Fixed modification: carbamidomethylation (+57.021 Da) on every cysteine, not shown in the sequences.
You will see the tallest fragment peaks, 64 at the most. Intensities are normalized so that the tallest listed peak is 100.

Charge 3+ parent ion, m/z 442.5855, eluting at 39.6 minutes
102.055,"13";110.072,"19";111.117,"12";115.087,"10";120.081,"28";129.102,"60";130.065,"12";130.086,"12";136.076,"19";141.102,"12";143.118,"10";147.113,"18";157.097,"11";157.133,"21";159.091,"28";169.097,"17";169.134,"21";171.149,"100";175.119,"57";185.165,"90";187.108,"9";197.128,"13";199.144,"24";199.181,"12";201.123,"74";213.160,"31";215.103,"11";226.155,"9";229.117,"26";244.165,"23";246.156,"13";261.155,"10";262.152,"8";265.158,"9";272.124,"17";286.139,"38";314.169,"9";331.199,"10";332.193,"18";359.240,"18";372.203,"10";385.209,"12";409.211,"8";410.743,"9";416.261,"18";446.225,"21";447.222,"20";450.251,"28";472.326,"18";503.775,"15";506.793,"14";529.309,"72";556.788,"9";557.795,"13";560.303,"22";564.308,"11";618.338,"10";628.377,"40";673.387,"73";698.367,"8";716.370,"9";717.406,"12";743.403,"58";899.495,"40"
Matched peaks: 175.119 is y1, 529.309 is y4, 265.158 is y4 2+, 628.377 is y5, 743.403 is y6, 372.203 is y6 2+, 899.495 is y8, 450.251 is y8 2+, 506.793 is y9 2+, 564.308 is y10 2+, 199.144 is b2, 314.169 is b3, 698.367 is b7, 171.149 is a2, 272.124 is internal-GVD, 286.139 is internal-DLG, 385.209 is internal-VDLG, 102.055 is immonium E
Assignment: VVDLGVDVPKER
Estimated probability: 0.99
Modifications: none; Chemical formula: C58H100N16O19; Theoretical neutral mass: 1324.7351 Da; Share of listed intensity explained: 37%; Bonds covered: 7 of 11; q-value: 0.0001; Species: Moorella thermoacetica; Residues whose order the peaks leave open: G5-V6, P9-E11
Likely interfering peptide: VILLDAGGK [z=2] - 147.113 is y1, 213.160 is b2, 261.155 is y3, 332.193 is y4, 447.222 is y5, 560.303 is y6, 673.387 is y7

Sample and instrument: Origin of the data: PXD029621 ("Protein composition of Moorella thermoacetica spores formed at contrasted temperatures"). Species: Moorella thermoacetica ATCC 39073. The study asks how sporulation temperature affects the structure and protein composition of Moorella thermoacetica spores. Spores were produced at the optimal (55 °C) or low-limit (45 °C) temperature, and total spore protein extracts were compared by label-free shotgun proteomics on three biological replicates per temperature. The sample: strain: ATCC 39073; material: spores; treatment: sporulation at 55 °C; medium: meat liver agar; extract: total spore protein extract. Enzymatic digestion was performed using trypsin. Data were collected with HCD fragmentation on Exactive Plus.